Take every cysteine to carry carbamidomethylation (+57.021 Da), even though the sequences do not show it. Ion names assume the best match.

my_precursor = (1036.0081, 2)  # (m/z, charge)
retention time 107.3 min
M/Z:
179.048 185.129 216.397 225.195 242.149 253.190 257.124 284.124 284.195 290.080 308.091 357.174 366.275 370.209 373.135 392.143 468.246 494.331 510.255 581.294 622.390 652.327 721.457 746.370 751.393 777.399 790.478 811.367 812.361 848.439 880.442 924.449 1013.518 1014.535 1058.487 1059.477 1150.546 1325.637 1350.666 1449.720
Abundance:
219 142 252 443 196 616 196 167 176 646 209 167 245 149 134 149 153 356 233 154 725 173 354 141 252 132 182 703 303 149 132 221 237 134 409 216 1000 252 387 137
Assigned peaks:
y2-H2O	290.080
y10	1058.487
y13	1325.637
int. PSPLD	510.255
y1	179.048
y2	308.091
int. AAV	242.149
int. LQD	357.174
b5-H2O	581.294
int. PLDAA	468.246
int. DEF	392.143
b6	746.370
int. QDE	373.135
Assignment: LLQDEFPGIPSPLDAAVEC
Match confidence: 60%
Alternative assignments: something else (40%)
Neutral mass: 2070.002 Da

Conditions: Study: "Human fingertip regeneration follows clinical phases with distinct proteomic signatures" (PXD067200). organism=Homo sapiens. Sample conditions: material: wound fluid; clinical group: fingertip amputation wound; treatment: silicone finger cap. Peptides were produced with trypsin as the protease. Measurements were performed with Q Exactive HF as the instrument.